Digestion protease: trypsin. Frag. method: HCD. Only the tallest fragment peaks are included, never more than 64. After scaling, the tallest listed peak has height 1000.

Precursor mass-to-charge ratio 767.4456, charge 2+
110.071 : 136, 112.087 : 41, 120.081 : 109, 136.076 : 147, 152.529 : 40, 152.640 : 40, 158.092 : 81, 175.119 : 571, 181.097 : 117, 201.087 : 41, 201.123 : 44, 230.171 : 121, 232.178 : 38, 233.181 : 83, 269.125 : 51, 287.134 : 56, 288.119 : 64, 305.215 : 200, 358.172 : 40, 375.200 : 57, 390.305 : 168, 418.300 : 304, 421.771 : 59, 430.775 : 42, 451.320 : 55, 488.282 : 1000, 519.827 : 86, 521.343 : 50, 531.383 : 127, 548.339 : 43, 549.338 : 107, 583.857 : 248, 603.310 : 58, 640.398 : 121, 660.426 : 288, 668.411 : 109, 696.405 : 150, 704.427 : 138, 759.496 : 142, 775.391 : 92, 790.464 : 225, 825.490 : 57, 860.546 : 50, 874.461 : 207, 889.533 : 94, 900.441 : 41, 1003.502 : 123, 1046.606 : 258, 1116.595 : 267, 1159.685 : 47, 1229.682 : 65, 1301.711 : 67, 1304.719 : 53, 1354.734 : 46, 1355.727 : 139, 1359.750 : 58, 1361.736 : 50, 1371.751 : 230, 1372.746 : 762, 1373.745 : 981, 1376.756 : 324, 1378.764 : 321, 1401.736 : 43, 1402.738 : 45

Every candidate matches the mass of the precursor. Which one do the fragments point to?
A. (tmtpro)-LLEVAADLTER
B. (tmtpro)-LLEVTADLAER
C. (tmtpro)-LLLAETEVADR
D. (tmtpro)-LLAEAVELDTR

(tmtpro)-LLEVTADLAER, choice B.

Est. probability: 99%
Fragment matches: y4 (488.282), y1 (175.119), b1 (418.300), b3 (660.426), y10 (1116.595), b7 (1046.606), y8 (874.461), tag ion (305.215), a1 (390.305), b4 (759.496), b2 (531.383), y9 (1003.502), y7 (775.391), y1-NH3 (158.092), int. TAD (288.119), y5 (603.310), b10 (1359.750), y3 (375.200), y2-NH3 (287.134), b5 (860.546), b8 (1159.685), imm. R-NH3 (112.087), y3-NH3 (358.172)